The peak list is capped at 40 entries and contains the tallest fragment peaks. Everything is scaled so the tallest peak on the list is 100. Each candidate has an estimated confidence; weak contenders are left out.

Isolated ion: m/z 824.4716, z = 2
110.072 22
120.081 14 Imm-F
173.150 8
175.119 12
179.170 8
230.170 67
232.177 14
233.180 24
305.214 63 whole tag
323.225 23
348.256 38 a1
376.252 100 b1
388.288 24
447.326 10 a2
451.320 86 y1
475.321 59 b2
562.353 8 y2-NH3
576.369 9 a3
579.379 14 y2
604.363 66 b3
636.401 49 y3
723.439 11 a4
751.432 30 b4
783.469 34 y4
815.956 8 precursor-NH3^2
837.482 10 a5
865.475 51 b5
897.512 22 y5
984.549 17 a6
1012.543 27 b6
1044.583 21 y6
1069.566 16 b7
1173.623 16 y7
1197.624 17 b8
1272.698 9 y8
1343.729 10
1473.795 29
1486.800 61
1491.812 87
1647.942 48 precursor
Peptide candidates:
1) [TMTpro]-AVEFNFGQK[TMTpro]: 99%
Share of listed intensity explained: 69%
Cleavages seen: 8 of 8
Source protein: Heterogeneous nuclear ribonucleoprotein U (HNRNPU, Q00839)
Protein positions: 454-462
Specificity: one end was not made by the enzyme

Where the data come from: The sample is from Homo sapiens. Proteolysis: trypsin. The peptides were measured on Q Exactive HF-X. Fragment m/z values are singly charged equivalents where a charge could be assigned, and as recorded otherwise.